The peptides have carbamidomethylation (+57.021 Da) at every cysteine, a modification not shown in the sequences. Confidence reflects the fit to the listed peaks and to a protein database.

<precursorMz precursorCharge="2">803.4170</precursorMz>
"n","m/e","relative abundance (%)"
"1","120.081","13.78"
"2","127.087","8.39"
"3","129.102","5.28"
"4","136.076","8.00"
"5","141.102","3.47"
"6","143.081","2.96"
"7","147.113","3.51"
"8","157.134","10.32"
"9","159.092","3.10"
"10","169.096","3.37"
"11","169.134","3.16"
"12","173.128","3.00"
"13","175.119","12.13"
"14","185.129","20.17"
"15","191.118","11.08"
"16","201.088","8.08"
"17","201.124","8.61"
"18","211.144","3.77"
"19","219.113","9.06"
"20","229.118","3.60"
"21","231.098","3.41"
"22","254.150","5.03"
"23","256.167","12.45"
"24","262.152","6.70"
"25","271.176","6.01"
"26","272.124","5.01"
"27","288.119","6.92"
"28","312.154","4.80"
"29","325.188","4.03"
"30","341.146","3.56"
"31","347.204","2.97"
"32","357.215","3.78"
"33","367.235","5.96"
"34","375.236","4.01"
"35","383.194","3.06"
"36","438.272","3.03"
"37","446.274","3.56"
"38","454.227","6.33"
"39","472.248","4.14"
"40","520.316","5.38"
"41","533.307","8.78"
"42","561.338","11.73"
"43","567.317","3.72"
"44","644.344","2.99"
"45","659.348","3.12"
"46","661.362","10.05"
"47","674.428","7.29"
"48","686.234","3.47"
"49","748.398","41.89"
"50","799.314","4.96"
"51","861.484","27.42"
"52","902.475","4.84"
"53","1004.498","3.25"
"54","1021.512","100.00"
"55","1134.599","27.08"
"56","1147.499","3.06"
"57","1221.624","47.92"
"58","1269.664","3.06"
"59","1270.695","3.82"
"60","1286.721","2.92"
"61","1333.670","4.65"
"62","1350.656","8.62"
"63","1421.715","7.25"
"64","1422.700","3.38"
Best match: IAAESICLSQSALSR, very low; or LAAESICLSQSALSR, very low; or IAAESICISQSALSR, very low
I/L variants: identical fragment masses.
Neutral mass: 1604.819 Da
Labelled peaks for the leading candidate: 175.119 [y1] | 262.152 [y2] | 375.236 [y3] | 446.274 [y4] | 533.307 [y5] | 661.362 [y6] | 748.398 [y7] | 861.484 [y8] | 1021.512 [y9] | 1134.599 [y10] | 1221.624 [y11] | 1421.715 [y13] | 185.129 [b2] | 256.167 [b3] | 644.344 [y6-NH3] | 454.227 [b5-H2O] | 567.317 [b6-H2O] | 157.134 [a2] | 143.081 [internal AA] | 173.128 [internal SI-CO] | 201.088 [internal AE] | 201.124 [internal SI] | 272.124 [internal AAE] | 288.119 [internal AES]

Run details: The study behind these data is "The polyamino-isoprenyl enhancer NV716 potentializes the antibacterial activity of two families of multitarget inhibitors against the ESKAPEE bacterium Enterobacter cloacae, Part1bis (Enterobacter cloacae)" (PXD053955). The sample was taken from Enterobacter cloacae. The enzyme used for digestion was trypsin. The peptides were measured on Q Exactive Plus. Multiply charged fragments may be listed at their singly charged m/z, since the data were charge-deconvoluted.